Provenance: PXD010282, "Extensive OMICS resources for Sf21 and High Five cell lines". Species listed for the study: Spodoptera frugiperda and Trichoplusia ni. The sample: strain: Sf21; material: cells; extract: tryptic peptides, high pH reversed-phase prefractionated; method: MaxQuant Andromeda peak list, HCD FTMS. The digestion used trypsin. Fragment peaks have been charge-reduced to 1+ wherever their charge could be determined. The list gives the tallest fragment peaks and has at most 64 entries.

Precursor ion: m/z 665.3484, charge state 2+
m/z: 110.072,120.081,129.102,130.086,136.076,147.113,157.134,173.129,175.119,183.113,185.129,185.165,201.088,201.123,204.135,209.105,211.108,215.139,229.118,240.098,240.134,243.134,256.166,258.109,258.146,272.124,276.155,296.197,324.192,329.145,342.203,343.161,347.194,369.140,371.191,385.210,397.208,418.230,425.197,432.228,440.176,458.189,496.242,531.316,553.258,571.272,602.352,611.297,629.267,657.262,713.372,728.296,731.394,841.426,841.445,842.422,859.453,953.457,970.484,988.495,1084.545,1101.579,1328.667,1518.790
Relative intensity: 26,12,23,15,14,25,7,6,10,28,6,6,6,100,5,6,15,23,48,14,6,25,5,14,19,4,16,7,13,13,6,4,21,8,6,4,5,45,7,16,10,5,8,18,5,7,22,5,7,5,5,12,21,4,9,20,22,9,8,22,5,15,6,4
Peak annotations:
- 129.102: y1-H2O
- 130.086: y1-NH3
- 147.113: y1
- 157.134: internal AI-CO
- 185.129: internal AI
- 201.088: internal EA
- 201.123: a2
- 211.108: b2-H2O
- 215.139: internal LE-CO
- 229.118: b2
- 240.098: internal EQ-H2O
- 243.134: internal LE
- 256.166: internal AIA
- 258.109: internal EQ
- 258.146: y2-H2O
- 272.124: internal AAE
- 276.155: y2
- 324.192: b3-H2O
- 329.145: internal QEA
- 342.203: b3
- 347.194: y3
- 371.191: internal LEQ
- 385.210: internal EAIA
- 418.230: y4
- 458.189: internal EQEA
- 531.316: y5
- 602.352: y6
- 731.394: y7
- 841.445: y8-H2O
- 842.422: y8-NH3
- 859.453: y8
- 970.484: y9-H2O
- 988.495: y9
- 1084.545: y10-NH3
- 1101.579: y10
Call: EVLEQEAIAAEK
Probability correct: 0.99
Mods: none | Formula: C57H96N14O22 | Monoisotopic mass: 1328.6824 Da | Error: -0.1 ppm | Bonds covered: 10 of 11 | Species: Spodoptera frugiperda | Order taken from the database: E1-V2